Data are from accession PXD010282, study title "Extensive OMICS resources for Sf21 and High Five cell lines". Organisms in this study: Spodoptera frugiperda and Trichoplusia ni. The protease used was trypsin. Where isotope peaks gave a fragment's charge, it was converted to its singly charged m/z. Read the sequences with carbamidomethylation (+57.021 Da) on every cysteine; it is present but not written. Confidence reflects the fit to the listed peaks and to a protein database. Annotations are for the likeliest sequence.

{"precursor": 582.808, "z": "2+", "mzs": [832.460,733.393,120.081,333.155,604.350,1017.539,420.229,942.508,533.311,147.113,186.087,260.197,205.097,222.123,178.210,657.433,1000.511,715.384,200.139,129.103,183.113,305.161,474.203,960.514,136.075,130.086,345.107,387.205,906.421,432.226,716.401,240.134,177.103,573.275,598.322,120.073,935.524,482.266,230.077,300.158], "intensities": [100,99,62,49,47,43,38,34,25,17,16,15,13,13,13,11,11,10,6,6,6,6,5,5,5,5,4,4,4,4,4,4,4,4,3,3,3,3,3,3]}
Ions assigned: y1 +K 147.11, y2 +L 260.20, y3 +C 420.23, y4 +L 533.31, y5 +A 604.35, y6 +E 733.39, y7 +V 832.46, y8 +Q 960.51, y9 +G 1017.54, b2 +FG 205.10, b3 +Q 333.16, b4 +V 432.23, y1-18 129.10, y1-17 130.09, y6-18 715.38, y8-18 942.51, a2 177.10, a3 305.16, internal GQ 186.09, internal VEA 300.16, internal LCL 387.21, internal EALC 474.20, F immonium 120.08
Match: FGQVEALCLK
Confidence: 99%
Modifications: only the fixed ones
Explained intensity: 86%
Bonds covered: 9 of 9
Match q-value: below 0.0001
Source protein: Importin subunit alpha (LOC113498599, A0A7E5W2I6)
Species: Trichoplusia ni
Neutral mass: 1163.601 Da